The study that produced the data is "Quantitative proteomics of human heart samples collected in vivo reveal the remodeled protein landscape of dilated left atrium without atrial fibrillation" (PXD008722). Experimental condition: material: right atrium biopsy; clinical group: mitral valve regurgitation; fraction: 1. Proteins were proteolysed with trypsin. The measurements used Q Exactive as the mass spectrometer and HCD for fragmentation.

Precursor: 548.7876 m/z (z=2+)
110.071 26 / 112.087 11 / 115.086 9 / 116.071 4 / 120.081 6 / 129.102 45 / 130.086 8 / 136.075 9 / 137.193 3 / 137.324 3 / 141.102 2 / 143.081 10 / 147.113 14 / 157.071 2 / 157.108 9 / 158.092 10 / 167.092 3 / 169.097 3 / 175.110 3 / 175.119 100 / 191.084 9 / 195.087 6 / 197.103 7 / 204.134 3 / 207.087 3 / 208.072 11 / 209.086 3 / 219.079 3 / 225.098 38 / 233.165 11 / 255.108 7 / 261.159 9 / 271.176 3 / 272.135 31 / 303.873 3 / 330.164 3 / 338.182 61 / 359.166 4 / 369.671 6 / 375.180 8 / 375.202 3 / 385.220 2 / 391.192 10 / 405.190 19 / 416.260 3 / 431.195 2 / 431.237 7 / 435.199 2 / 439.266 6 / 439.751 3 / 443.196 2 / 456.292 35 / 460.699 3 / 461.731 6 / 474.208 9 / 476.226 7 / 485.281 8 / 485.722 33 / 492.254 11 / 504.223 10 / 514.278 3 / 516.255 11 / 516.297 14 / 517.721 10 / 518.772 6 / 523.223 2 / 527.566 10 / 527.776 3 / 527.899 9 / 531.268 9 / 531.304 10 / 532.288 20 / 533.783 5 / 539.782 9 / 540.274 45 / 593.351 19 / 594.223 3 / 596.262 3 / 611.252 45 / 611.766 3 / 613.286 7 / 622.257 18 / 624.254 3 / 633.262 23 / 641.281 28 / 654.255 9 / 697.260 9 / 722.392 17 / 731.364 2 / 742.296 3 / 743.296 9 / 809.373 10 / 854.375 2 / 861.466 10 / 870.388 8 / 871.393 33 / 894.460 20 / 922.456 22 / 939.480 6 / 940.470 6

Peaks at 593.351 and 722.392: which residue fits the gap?
Peak-to-peak difference 129.041; matches glutamate (E), residue mass 129.043.

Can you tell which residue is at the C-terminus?
Arginine [R].

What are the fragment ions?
[(110.071, "immonium H"), (112.087, "immonium R-NH3"), (157.108, "y1-H2O"), (158.092, "y1-NH3"), (175.119, "y1"), (191.084, "a2"), (219.079, "b2"), (271.176, "y2-NH3"), (369.671, "b6²⁺"), (375.180, "b3"), (405.190, "b7²⁺"), (431.237, "y7-NH3²⁺"), (435.199, "EHPA internal"), (439.266, "y4-NH3"), (439.751, "y7²⁺"), (456.292, "y4"), (461.731, "b8²⁺"), (476.226, "a4"), (504.223, "b4"), (539.782, "p-H2O²⁺"), (540.274, "p-NH3²⁺"), (593.351, "y5"), (613.286, "a5"), (624.254, "b5-NH3"), (641.281, "b5"), (722.392, "y6"), (809.373, "b7"), (861.466, "y7-NH3"), (894.460, "a8"), (922.456, "b8")]

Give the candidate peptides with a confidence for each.
SMREHPALR
Assignment confidence: high, 99%

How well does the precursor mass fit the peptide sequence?
Theoretical m/z 548.7876; mass error -0.1 ppm.